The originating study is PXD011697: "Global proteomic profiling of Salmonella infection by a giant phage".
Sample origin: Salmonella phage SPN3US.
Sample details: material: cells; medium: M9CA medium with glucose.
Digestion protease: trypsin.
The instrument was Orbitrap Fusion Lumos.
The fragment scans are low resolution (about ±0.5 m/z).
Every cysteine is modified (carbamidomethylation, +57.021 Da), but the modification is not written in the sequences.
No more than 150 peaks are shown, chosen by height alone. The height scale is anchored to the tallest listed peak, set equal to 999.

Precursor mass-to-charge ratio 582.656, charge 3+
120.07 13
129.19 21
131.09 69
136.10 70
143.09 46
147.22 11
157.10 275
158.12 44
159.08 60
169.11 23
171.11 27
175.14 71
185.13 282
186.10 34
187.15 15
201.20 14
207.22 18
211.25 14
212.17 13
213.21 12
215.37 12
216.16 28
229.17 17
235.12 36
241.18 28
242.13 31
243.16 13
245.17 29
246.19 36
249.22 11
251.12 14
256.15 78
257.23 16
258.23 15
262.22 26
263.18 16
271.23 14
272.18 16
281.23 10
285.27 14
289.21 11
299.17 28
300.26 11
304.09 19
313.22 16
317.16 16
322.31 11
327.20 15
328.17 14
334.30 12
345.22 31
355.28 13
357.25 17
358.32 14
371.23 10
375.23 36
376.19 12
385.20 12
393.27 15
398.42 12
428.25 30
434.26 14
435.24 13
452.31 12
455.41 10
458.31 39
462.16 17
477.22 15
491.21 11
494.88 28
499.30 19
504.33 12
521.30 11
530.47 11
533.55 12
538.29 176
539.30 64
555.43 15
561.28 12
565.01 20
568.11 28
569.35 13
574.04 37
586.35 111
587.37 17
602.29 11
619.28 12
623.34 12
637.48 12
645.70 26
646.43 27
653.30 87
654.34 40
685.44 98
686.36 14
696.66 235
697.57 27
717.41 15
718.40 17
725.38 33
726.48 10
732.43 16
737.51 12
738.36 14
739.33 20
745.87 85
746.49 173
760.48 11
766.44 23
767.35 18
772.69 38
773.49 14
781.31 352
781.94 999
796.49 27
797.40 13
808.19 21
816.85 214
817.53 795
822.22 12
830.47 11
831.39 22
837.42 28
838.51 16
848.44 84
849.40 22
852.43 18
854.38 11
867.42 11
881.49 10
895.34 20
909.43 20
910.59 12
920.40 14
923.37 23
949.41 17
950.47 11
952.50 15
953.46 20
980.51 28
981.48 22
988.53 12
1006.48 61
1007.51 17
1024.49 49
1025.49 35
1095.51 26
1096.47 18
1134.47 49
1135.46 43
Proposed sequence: IAAVTRPAEAIDYISR
Reliability: 99%
PTMs: none
Theoretical neutral mass: 1744.9472 Da
Matched intensity: 33%
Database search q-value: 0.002
What each peak is:
- y14++, 781.31
- b2, 185.13
- a2 or y1-H2O, 157.10
- y12++, 696.66
- y15++, 816.85
- y4, 538.29
- y5, 653.30
- y13++, 745.87
- b3, 256.15
- y1, 175.14
- imm(Y), 136.10
- y4 13C, 539.30
- y10, 1134.47
- y10 13C, 1135.46
- y5 13C, 654.34
- y3, 375.23
- y7, 837.42
- b10, 980.51
- y2, 262.22
- y6, 766.44
- b9, 909.43
- y7 13C, 838.51
- b9 13C, 910.59
- y3 13C, 376.19